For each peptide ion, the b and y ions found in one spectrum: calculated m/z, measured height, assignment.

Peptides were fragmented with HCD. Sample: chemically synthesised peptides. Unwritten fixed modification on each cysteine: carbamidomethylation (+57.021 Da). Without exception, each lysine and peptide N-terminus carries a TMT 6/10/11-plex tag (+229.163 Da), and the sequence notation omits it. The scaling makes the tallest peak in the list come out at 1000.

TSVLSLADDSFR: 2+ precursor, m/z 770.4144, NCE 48
175.119  1000 y1;
322.187  150 y2;
331.218  500 b1;
409.219  670 y3;
418.250  970 b2;
517.318  720 b3;
524.246  230 y4;
630.402  410 b4;
639.273  20 y5;
710.310  20 y6;
717.434  270 b5;
823.394  10 y7;
830.518  20 b6;
901.556  10 b7

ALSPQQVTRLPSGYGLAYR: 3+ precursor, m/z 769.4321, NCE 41
175.119  710 y1;
301.207  540 b1;
338.182  100 y2;
409.219  80 y3;
414.291  450 b2;
492.251  30 y9++;
501.323  1000 b3;
522.303  30 y4;
579.325  90 y5;
605.859  190 b9++;
626.844  30 y11++;
662.401  80 b10++;
677.367  40 y12++;
726.435  330 b5;
726.902  30 y13++;
742.388  30 y6;
754.443  40 b12++;
782.954  160 b13++;
790.931  30 y14++;
799.410  120 y7;
854.493  210 b6;
864.486  60 b14++;
886.442  120 y8;
892.996  460 b15++;
903.487  170 y16++;
947.003  130 y17++;
949.539  90 b16++;
953.562  60 b7;
983.495  730 y9;
985.057  50 b17++;
1003.545  90 y18++;
1054.609  50 b8;
1066.589  90 b18++;
1096.579  220 y10

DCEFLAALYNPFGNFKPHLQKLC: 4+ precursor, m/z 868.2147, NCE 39
179.048  20 y1;
345.197  120 b1;
505.228  110 b2;
514.300  40 y6++;
543.662  10 y9+++;
562.826  50 y7++;
600.683  10 y11+++;
634.270  620 b3;
649.390  130 y3;
649.706  20 y12+++;
682.057  100 y13+++;
720.071  10 y14+++;
741.455  70 y8++;
777.449  140 y4;
781.339  1000 b4;
814.989  40 y9++;
872.011  30 y10++;
890.533  120 y5;
894.423  480 b5;
900.521  150 y11++;
965.460  500 b6;
974.056  70 y12++;
1022.582  240 y13++;
1027.592  60 y6;
1036.497  570 b7;
1079.603  50 y14++;
1124.645  290 y7;
1149.581  130 b8;
1161.135  30 y15++;
1312.645  20 b9;
1426.687  20 b10;
1481.903  10 y8

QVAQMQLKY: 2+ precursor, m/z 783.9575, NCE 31
358.229  800 b1;
457.297  600 b2;
528.334  400 b3;
539.339  400 y2;
652.423  200 y3;
656.393  600 b4;
693.421  1000 b8++;
780.482  400 y4;
787.433  400 b5;
911.522  400 y5;
915.492  400 b6;
1028.576  400 b7;
1039.581  400 y6;
1110.618  800 y7;
1209.686  600 y8

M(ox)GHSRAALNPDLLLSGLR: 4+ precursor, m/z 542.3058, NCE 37
175.119  150 y1;
272.145  20 b5+++;
273.174  10 y5++;
288.203  20 y2;
319.503  20 b7+++;
345.224  130 y3;
357.197  20 b8+++;
395.212  110 b9+++;
407.713  10 b5++;
432.257  600 y4;
465.905  80 b11+++;
478.750  100 b7++;
492.298  10 y9++;
535.292  210 b8++;
545.341  770 y5;
592.314  840 b9++;
640.840  20 b10++;
658.425  390 y6;
698.354  1000 b11++;
754.896  270 b12++;
771.509  200 y7;
811.438  60 b13++;
886.536  50 y8;
983.588  20 y9

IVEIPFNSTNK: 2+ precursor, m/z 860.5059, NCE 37
343.254  370 b1;
376.276  140 y1;
442.323  250 b2;
490.319  110 y2;
518.785  10 y7++;
571.365  1000 b3;
591.366  80 y3;
678.398  100 y4;
684.449  310 b4;
781.502  20 b5;
792.441  90 y5;
928.570  20 b6;
939.510  50 y6;
1036.562  560 y7;
1042.613  20 b7;
1149.646  60 y8;
1278.689  50 y9;
1377.758  60 y10